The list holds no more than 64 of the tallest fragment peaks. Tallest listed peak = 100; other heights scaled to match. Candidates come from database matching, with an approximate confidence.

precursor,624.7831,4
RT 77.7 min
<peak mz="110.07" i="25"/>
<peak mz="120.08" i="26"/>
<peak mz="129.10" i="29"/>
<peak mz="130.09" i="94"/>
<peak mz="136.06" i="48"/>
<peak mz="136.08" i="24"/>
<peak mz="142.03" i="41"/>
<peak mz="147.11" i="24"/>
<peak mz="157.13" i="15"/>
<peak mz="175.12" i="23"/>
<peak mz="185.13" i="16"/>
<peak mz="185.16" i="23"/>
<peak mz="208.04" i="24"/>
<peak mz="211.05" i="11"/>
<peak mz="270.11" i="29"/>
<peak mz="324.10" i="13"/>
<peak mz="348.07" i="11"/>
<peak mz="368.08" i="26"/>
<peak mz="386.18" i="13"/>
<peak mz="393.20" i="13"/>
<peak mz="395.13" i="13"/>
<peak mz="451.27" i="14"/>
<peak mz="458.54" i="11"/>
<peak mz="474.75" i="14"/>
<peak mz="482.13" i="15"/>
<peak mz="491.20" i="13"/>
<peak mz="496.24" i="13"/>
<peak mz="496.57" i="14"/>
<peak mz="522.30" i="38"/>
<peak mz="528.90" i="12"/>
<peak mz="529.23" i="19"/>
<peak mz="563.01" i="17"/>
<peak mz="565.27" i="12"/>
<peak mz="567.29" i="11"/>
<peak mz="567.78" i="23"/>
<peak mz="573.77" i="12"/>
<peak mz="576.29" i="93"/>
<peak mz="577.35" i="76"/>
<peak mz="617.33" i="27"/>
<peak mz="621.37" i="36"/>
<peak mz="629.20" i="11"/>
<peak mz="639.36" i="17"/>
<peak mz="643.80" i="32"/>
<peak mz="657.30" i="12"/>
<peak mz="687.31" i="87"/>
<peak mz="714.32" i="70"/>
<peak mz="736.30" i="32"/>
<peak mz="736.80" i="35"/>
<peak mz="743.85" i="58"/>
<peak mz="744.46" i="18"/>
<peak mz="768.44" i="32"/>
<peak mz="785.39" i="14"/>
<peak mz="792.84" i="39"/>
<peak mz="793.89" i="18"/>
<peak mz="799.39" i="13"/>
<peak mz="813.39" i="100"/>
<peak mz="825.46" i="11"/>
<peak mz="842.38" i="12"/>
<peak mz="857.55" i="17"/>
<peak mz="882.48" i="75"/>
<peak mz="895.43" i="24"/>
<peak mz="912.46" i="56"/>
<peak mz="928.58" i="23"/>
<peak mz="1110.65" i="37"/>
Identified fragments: 147.11 y1 | 895.43 y8 | 573.77 y10++ | 736.30 y13++ | 491.20 y13+++ | 792.84 y14++ | 528.90 y14+++ | 842.38 y15++ | 386.18 b3 | 657.30 b6 | 714.32 b7 | 813.39 b8 | 912.46 b9 | 129.10 y1-H2O | 130.09 y1-NH3 | 496.24 y9-H2O++ | 643.80 y12-H3PO4++ | 687.31 y13-H3PO4++ | 743.85 y14-H3PO4++ | 785.39 a8 | 110.07 Imm-H | 120.08 Imm-F | 736.80 y13++ isotope
Assignment: TFHAEAGVVISAS[+79.9663]HNPHDDNGIK, 0.80; TFHAEAGVVIS[+79.9663]ASHNPHDDNGIK, 0.10
The site of the modification is ambiguous.
Source protein: Phosphoglucosamine mutase (glmM, Q9HV50)
Protein positions: 89-111
Neutral mass: 2495.103 Da

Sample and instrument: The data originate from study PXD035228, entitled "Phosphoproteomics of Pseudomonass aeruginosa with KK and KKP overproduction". Derived from Pseudomonas aeruginosa PAO1. Recorded for this sample: strain: PAO1; genotype: overexpression of pfkA-pfkB-pfpC (KKP) from pHERD20T; treatment: L-arabinose induction; medium: LB with ampicillin. Proteins were proteolysed with trypsin. The peptide ions were fragmented by HCD; the mass spectrometer was Q Exactive HF.